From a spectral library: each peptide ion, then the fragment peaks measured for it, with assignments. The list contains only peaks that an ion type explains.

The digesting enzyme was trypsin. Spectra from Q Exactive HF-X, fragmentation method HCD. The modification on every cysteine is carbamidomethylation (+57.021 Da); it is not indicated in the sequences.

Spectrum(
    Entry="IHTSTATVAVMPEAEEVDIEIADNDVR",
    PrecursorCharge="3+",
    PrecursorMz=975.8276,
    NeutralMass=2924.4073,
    Mz=np.array([104.0547,175.1221,227.1060,274.1911,298.1437,330.1328,397.2182,406.2242,427.1884,441.7440,491.2773,503.2629,556.2324,611.3276,618.2932,655.3018,689.3304,694.3646,712.3702,793.4328,802.4177,811.4424,834.4167,864.4777,882.4795,907.4406,931.4600,963.5440,981.5507,1044.5482,1094.5868,1112.5919,1159.5751,1258.6448,1387.6880,1516.7377]),
    RelativeIntensity=np.array([0.14,0.17,0.25,0.47,0.29,0.09,0.15,0.17,0.29,0.25,0.12,0.30,0.36,0.09,0.51,0.17,0.77,0.12,0.14,0.26,0.55,0.37,0.09,0.08,0.60,0.28,0.83,0.09,1.00,0.35,0.08,0.85,0.76,0.29,0.16,0.11]),
    ion=["imm(M)","y1+","int PE","y2+","int PEA","int EAE","b8-H2O++","b8++","int PEAE","b9++","b10++","y4+","int PEAEE","b6+","y5+","int PEAEEV","y6+","b7-H2O+","b7+","b8-H2O+","y7+","b8+","b16++","b9-H2O+","b9+","y16++","y8+","b10-H2O+","b10+","y9+","b11-H2O+","b11+","y10+","y11+","y12+","y13+"]
)
Confidence in the match: 0.98

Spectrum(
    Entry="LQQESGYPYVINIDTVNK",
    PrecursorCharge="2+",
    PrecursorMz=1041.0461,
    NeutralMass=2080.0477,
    Mz=np.array([101.0727,129.1039,136.0778,225.1269,240.1014,242.1534,257.1281,258.1116,261.1595,345.1439,370.2135,386.1729,461.2775,499.2578,576.3077,625.3015,638.3633,643.3156,689.3963,700.4128,778.3835,788.3707,789.3563,803.4369,806.3794,911.4650,916.5212,998.5733,1015.5840,1178.6635,1258.6924,1275.7122,1438.7767,1495.8015,1582.8395,1711.8634]),
    RelativeIntensity=np.array([0.07,0.04,0.07,0.07,0.06,0.30,0.08,0.16,0.13,0.06,0.15,0.05,0.10,0.09,0.17,0.04,0.05,0.05,0.07,0.05,0.07,0.08,0.07,0.27,0.16,0.05,0.23,0.06,0.13,0.05,0.04,1.00,0.07,0.14,0.14,0.06]),
    ion=["imm(Q)","y1-H2O+","imm(Y)","b2-NH3+","int QE-H2O","b2+","int QQ","int QE","y2+","int QES","b3+","int QQE","y4+","b4+","y5+","b6-H2O+","y11++","b6+","y6+","int PYVINI","a7+","b7-H2O+","b7-NH3+","y7+","b7+","y16-H2O++","y8+","y9-NH3+","y9+","y10+","y11-NH3+","y11+","y12+","y13+","y14+","y15+"]
)
Confidence in the match: 0.99

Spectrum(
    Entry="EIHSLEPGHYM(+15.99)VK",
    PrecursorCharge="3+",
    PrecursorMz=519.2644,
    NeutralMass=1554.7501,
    Mz=np.array([102.0568,110.0732,129.1042,130.0885,136.0778,147.1149,215.1424,228.1739,347.1754,362.1871,380.1988,392.2168,424.2161,438.5547,449.2191,467.2309,513.2618,556.2864,562.3046,691.3506,709.3553,847.4216]),
    RelativeIntensity=np.array([0.03,0.20,1.00,0.09,0.04,0.26,0.09,0.06,0.05,0.04,0.04,0.04,0.10,0.09,0.04,0.04,0.07,0.05,0.03,0.04,0.03,0.05]),
    ion=["a1+","imm(H)","y1-H2O+","y1-NH3+","imm(Y)","y1+","a2+","y2-H2O+","y5++","b3-H2O+","b3+","y7-CH4SO++","y7++","y11+++","b4-H2O+","b4+","p-H2O+++","y4+","b5-H2O+","b6-H2O+","b6+","y7+"]
)
Confidence in the match: 0.99

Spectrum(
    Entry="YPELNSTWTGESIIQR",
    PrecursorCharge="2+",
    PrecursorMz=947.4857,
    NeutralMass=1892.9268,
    Mz=np.array([102.0565,136.0777,175.1215,199.1108,227.1059,233.1318,261.1274,303.1818,340.1918,390.1714,416.2682,454.2371,475.2632,503.2567,529.3536,541.2686,589.3093,600.2750,616.3854,617.2982,686.3259,704.3338,745.4346,787.3743,788.3644,802.4532,805.3898,856.9431,857.4413,865.9518,903.5018,938.4786,938.9760,1089.5830,1190.6333,1277.6665,1374.6903,1391.7108,1504.7993,1633.8417]),
    RelativeIntensity=np.array([0.08,0.30,0.42,0.09,0.47,0.41,0.51,0.28,0.44,0.85,0.33,0.28,0.31,0.37,0.08,0.07,0.10,0.08,0.39,0.30,0.08,0.12,0.12,0.10,0.09,0.75,0.07,0.11,0.16,0.50,1.00,0.26,0.39,0.90,0.59,0.71,0.08,0.88,0.39,0.23]),
    ion=["imm(E)","imm(Y)","y1+","int PE-CO","int PE","a2+","b2+","y2+","int PEL","b3+","y3+","int PELN","a4+","b4+","y4+","int PELNS","a5+","b5-NH3+","y5+","b5+","b6-H2O+","b6+","y6+","b7-H2O+","b7-NH3+","y7+","b7+","y15-H2O++","y15-NH3++","y15++","y8+","p-H2O++","p-NH3++","y9+","y10+","y11+","y12-NH3+","y12+","y13+","y14+"]
)
Confidence in the match: 0.99